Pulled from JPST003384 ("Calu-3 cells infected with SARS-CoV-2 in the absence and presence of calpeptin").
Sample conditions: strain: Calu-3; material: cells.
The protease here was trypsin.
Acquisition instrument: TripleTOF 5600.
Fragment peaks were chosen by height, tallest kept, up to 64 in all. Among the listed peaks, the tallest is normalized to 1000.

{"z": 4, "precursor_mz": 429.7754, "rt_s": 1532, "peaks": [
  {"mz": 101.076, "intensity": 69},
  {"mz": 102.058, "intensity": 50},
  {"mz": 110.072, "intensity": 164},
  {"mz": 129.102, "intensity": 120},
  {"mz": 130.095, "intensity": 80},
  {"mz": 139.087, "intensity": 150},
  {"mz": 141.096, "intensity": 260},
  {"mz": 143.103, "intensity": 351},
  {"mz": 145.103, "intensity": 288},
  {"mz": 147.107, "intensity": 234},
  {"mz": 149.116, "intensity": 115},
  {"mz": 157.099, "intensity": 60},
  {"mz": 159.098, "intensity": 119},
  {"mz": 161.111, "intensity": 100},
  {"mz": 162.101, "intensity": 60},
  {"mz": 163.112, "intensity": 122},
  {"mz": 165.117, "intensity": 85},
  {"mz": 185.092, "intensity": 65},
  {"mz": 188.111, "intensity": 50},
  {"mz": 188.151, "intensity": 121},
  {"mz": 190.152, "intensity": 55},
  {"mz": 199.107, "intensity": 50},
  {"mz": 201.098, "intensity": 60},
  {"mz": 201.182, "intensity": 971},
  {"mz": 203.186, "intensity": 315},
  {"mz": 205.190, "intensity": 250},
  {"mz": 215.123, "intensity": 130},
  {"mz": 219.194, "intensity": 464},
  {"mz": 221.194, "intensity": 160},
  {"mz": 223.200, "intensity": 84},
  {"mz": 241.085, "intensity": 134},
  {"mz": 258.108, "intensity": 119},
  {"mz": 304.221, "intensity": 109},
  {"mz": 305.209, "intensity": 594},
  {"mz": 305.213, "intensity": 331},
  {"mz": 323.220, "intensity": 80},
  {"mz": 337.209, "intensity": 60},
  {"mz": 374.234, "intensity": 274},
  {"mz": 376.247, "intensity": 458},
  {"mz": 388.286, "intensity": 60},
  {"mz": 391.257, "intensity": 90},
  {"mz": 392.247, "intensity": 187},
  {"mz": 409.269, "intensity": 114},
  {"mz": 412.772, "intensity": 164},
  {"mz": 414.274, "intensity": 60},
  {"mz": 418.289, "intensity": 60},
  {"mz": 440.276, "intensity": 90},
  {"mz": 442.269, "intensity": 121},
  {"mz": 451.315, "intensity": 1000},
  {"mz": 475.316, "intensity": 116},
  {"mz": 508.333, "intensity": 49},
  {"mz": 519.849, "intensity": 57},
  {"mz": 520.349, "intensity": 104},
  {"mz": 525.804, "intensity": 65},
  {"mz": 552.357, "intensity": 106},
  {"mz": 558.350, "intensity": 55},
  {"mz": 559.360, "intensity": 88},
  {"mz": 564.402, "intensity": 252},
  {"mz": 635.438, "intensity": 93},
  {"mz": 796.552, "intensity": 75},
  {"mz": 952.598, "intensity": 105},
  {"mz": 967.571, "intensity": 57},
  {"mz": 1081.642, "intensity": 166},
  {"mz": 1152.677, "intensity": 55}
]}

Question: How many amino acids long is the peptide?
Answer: The peptide has 7 residues.

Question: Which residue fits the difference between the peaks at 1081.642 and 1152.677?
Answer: Peak-to-peak difference 71.035; matches alanine (A), residue mass 71.037.

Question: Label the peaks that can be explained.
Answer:
* 451.315 = y1
* 564.402 = y2
* 635.438 = y3
* 392.247 = b1
* 412.772 = b2++
* 952.598 = b3
* 1081.642 = b4
* 1152.677 = b5
* 374.234 = y4-NH3++
* 796.552 = a2
* 305.213 = cleaved tag

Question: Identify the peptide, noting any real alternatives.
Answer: {"[+304.2054]-SK[+304.2054]QEALK[+304.2054]": "99%"}